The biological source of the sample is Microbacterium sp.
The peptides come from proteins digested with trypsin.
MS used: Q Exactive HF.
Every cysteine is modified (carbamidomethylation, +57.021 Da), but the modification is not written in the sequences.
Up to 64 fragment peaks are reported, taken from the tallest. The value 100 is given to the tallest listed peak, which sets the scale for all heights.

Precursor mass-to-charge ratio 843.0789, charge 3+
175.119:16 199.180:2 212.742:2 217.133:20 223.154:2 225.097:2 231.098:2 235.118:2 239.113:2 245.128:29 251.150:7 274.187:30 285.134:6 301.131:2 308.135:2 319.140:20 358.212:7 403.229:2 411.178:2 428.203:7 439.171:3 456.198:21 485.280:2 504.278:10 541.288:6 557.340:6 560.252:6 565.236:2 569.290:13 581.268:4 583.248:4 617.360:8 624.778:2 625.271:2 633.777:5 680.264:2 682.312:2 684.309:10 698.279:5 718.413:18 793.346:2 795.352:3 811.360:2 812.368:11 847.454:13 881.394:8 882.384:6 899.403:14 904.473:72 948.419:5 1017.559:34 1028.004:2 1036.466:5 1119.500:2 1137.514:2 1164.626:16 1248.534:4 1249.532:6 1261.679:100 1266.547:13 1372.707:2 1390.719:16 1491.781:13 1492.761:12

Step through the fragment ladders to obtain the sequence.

Precursor record: m/z 843.0789 | charge 3+ | neutral mass 2526.215 Da.

The y series goes from the C-terminus, and its starting value is water plus a proton (19.018):
y1 175.119: +156.101 = R
y2 274.187: +99.068 = V
y3 403.229: +129.042 = E
y4 504.278: +101.049 = T
y5 617.360: +113.082 = L/I
y6 718.413: +101.053 = T
y7 847.454: +129.041 = E
y8 904.473: +57.019 = G
y9 1017.559: +113.086 = L/I
y10 1164.626: +147.067 = F
y11 1261.679: +97.053 = P
y12 1390.719: +129.040 = E
y13 1491.781: +101.062 = T
Interval from the last y ion to the full peptide (MH+): 1035.44 = residues not identified by this step

Here is the b series, read from the N-terminus and starting from a proton (1.007):
b? 319.140: +318.133 = residues not identified by this step
b? 456.198: +137.058 = H
b? 569.290: +113.092 = L/I
b? 684.309: +115.019 = D
b? 812.368: +128.059 = a gap, perhaps Q, or A + G
b? 899.403: +87.035 = S
b? 1036.466: +137.063 = H
b? 1137.514: +101.048 = T
b? 1266.547: +129.033 = E

Sequence with mass gaps: <gap 318.133>HLD<gap 128.059>SHTEPFLGETLTEVR. Any L could be I.

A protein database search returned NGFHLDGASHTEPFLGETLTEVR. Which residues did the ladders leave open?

318.133 Da is NGF, whose residues add up to 318.133.
128.059 Da is GA, whose residues add up to 128.059.
Whole peptide: calculated 2526.214 Da, measured 2526.215.

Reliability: confident, 99%
Marked peaks: 175.119 = y1; 274.187 = y2; 403.229 = y3; 504.278 = y4; 617.360 = y5; 718.413 = y6; 847.454 = y7; 904.473 = y8; 1017.559 = y9; 1164.626 = y10; 1261.679 = y11; 1390.719 = y12; 1491.781 = y13; 319.140 = b3; 456.198 = b4; 569.290 = b5; 684.309 = b6; 812.368 = b8; 899.403 = b9; 1036.466 = b10; 1137.514 = b11; 1266.547 = b12; 633.777 = b12^2+; 682.312 = b13^2+; 1372.707 = y12-18; 1028.004 = y19-17^2+; 301.131 = b3-18; 439.171 = b4-17; 795.352 = b8-17; 881.394 = b9-18; 882.384 = b9-17; 1119.500 = b11-18; 560.252 = b11-18^2+; 1248.534 = b12-18; 1249.532 = b12-17; 624.778 = b12-18^2+; 625.271 = b12-17^2+; 428.203 = a4; 541.288 = a5; 217.133 = internal PF-28; 223.154 = internal HL-28; 225.097 = internal SH; 231.098 = internal TE; 239.113 = internal HT; 245.128 = internal PF; 251.150 = internal HL; 285.134 = internal FH; 358.212 = internal PFL